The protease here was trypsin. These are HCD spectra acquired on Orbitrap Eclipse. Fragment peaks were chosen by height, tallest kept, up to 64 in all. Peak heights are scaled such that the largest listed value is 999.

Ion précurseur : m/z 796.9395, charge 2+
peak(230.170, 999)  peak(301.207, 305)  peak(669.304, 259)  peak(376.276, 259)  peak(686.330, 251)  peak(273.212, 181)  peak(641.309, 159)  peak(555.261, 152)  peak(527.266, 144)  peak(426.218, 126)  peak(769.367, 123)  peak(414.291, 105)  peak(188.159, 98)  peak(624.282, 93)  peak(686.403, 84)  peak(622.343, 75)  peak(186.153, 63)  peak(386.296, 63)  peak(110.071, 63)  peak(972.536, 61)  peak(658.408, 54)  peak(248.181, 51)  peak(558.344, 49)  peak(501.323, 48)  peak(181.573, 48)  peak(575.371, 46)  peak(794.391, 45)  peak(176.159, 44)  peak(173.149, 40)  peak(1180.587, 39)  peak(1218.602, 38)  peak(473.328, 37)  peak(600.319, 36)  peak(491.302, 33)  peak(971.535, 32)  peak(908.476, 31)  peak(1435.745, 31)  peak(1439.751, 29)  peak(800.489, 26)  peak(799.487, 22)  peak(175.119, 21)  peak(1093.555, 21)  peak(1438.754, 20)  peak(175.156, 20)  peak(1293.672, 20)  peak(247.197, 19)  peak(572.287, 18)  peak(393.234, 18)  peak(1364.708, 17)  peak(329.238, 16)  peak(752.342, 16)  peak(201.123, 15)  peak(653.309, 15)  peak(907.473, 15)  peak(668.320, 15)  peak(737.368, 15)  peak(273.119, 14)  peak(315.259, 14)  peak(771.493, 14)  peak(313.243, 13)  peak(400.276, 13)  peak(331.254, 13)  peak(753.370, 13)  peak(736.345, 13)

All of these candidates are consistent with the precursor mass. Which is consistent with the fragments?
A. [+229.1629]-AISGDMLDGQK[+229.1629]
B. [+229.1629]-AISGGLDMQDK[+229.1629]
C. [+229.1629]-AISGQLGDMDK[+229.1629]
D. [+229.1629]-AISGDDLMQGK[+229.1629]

C, that is, [+229.1629]-AISGQLGDMDK[+229.1629]. Matches (b and y ions) = 5 for A, 6 for B, 13 for C and 5 for D.

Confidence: 99%
Ion assignments:
230.170 cleaved tag
273.119 int(SGQ)
273.212 a(1)
301.207 b(1)
376.276 y(1)
386.296 a(2)
414.291 b(2)
473.328 a(3)
491.302 y(2)
501.323 b(3)
558.344 b(4)
622.343 y(3)
658.408 a(5)
686.403 b(5)
737.368 y(4)
771.493 a(6)
794.391 y(5)
799.487 b(6)
907.473 y(6)
971.535 b(8)